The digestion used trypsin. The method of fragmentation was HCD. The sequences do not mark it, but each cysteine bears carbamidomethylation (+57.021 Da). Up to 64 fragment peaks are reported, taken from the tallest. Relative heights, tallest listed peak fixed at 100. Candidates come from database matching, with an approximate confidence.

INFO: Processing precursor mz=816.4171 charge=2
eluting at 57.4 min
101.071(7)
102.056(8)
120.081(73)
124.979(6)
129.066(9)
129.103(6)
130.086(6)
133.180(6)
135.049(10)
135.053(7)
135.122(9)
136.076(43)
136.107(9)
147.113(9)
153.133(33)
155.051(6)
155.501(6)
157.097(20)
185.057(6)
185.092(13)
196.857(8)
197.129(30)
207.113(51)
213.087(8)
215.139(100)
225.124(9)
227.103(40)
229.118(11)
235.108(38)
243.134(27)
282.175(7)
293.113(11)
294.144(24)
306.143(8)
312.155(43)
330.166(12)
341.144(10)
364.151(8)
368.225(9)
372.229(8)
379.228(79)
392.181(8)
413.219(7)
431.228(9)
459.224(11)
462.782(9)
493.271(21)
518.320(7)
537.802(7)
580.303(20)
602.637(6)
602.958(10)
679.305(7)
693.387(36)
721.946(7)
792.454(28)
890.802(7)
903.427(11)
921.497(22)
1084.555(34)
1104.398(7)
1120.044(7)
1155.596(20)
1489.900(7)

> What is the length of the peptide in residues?
Peptide length = 14 residues.

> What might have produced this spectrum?
EISFAYEVLSNPEK(+6.02), 0.99

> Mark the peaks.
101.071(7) ?
102.056(8) a1
120.081(73) immonium F
124.979(6) ?
129.066(9) ?
129.103(6) ?
130.086(6) ?
133.180(6) ?
135.049(10) ?
135.053(7) ?
135.122(9) y1-H2O
136.076(43) immonium Y
136.107(9) y1-NH3
147.113(9) ?
153.133(33) y1
155.051(6) ?
155.501(6) ?
157.097(20) ?
185.057(6) ?
185.092(13) ?
196.857(8) ?
197.129(30) ?
207.113(51) int. SF-CO
213.087(8) ?
215.139(100) a2
225.124(9) b2-H2O
227.103(40) int. PE
229.118(11) int. EV
235.108(38) int. SF
243.134(27) b2
282.175(7) y2
293.113(11) int. YE
294.144(24) ?
306.143(8) int. SFA
312.155(43) b3-H2O
330.166(12) b3
341.144(10) int. NPE
364.151(8) int. AYE
368.225(9) ?
372.229(8) ?
379.228(79) y3
392.181(8) int. YEV
413.219(7) ?
431.228(9) ?
459.224(11) b4-H2O
462.782(9) ?
493.271(21) y4
518.320(7) ?
537.802(7) ?
580.303(20) y5
602.637(6) ?
602.958(10) ?
679.305(7) ?
693.387(36) y6
721.946(7) ?
792.454(28) y7
890.802(7) ?
903.427(11) ?
921.497(22) y8
1084.555(34) y9
1104.398(7) ?
1120.044(7) ?
1155.596(20) y10
1489.900(7) ?